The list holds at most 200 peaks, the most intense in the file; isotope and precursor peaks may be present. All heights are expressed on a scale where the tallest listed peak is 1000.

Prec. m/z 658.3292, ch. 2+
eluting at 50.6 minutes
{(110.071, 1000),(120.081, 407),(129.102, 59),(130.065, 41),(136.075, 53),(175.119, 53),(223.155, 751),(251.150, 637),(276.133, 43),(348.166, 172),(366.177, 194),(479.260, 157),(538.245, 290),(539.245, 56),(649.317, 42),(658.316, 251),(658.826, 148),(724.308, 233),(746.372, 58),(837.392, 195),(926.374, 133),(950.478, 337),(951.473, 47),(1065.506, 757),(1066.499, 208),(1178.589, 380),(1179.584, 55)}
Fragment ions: 110.071 imm H, 175.119 y1, 223.155 a2, 251.150 b2, 348.166 b3-H2O, 366.177 b3, 479.260 b4, 538.245 y4, 539.245 y4 isotope, 649.317 p-H2O^2+, 724.308 y6, 837.392 y7, 950.478 y8, 951.473 y8 isotope, 1065.506 y9, 1178.589 y10, 1179.584 y10 isotope
Peptide call: HLDLIADMMTR [99%]
Chemical formula: C55H94N16O17S2 | Matched intensity: 79% | Backbone bonds with an ion: 7 of 10 | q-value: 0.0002 | Species: Saccharomyces cerevisiae | Order not fixed by the main ion series: A6-D7, M8-T10

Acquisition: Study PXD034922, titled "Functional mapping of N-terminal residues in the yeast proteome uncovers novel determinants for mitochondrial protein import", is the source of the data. Organism(s): Saccharomyces cerevisiae. Conditions of this sample: strain: BY4741; material: cells; genotype: ARD1-protein A tagged; treatment: bait Ard1p (NatA); extract: IgG affinity purification of translating ribosomes (sel-TRAP). Peptides were generated by digestion with trypsin. The measurements used Q Exactive as the mass spectrometer and HCD for fragmentation.